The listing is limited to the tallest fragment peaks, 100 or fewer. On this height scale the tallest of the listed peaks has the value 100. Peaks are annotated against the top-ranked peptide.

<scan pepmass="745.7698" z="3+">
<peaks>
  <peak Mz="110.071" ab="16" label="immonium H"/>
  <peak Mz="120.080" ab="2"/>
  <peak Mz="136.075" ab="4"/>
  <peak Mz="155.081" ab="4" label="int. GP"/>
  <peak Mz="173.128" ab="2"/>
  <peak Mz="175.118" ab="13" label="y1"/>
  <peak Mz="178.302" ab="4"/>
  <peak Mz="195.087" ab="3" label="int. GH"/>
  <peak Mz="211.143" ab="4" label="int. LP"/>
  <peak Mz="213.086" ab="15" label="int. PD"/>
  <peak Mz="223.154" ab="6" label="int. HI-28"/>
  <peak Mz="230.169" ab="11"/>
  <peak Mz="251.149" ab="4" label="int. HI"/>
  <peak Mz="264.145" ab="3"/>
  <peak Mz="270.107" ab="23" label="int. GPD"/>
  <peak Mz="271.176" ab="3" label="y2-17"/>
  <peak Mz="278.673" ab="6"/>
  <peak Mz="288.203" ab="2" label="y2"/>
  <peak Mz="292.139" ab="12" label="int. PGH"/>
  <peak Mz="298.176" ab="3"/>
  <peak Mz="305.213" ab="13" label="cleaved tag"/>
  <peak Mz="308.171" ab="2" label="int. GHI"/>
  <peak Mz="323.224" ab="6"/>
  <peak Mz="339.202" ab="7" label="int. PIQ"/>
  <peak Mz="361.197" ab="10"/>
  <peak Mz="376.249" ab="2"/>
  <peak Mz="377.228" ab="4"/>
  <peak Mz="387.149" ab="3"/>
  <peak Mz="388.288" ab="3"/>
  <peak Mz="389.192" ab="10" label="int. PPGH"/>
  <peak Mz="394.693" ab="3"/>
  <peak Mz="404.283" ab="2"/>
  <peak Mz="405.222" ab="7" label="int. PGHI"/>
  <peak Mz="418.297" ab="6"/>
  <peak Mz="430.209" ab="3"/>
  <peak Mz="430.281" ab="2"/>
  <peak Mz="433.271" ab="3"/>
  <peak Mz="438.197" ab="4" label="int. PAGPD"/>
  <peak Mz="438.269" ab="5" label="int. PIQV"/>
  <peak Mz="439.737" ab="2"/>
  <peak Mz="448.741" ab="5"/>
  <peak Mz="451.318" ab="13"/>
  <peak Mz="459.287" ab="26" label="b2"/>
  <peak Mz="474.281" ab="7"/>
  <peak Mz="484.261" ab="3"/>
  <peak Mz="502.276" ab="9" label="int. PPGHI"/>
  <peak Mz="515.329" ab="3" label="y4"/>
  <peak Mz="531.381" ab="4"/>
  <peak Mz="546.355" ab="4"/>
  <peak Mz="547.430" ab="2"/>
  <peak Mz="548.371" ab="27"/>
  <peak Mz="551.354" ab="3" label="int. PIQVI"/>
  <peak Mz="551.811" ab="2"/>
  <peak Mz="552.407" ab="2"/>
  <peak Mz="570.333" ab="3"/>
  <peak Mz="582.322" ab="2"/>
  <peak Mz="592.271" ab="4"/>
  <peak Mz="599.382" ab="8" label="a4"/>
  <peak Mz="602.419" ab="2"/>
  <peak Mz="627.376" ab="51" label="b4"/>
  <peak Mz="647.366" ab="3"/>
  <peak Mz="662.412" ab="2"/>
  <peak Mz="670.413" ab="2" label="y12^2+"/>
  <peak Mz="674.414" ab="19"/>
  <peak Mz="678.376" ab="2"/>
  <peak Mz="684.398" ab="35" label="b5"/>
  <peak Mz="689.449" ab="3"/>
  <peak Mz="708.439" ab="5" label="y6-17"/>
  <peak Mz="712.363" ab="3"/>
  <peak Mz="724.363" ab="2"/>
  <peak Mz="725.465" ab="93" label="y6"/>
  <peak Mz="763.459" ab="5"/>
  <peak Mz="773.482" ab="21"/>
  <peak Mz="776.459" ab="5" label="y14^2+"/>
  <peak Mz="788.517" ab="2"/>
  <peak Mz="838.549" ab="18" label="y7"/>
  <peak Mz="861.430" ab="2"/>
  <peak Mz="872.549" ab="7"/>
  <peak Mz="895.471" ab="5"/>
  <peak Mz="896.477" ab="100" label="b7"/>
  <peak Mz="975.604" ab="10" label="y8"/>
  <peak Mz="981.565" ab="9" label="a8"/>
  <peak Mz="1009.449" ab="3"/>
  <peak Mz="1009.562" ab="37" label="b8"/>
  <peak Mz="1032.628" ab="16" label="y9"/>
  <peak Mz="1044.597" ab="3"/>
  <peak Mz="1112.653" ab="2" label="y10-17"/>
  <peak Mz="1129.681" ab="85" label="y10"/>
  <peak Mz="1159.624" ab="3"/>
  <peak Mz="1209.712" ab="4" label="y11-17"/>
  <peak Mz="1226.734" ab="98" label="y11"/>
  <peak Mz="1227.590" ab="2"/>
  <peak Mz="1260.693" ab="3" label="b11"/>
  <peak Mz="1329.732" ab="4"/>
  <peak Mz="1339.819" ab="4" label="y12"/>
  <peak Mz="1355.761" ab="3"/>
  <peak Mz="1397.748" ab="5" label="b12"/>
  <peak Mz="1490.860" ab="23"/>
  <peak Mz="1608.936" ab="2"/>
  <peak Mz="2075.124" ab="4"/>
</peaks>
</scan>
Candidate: [TMTpro]-PGPAGPDLPPGHIPIQVIR (prob. 0.99)
Modifications: a TMTpro tag on the N-terminus
Calculated mass: 2234.2860 Da
Precursor error: +0.7 ppm
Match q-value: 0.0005
Protein's organism: Mus musculus
Observed mass: 2234.288 Da
Order taken from the database: P1-G2, P3-A4, P6-D7, P14-I15, Q16-V17

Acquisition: The sample was obtained from Mus musculus. Recorded for this sample: strain: C57BL/6J; genotype: wild type; mixed in run: ages 6, 15, 24 and 30 months. Enzymatic digestion was performed using trypsin. Instrument: Orbitrap Fusion Lumos.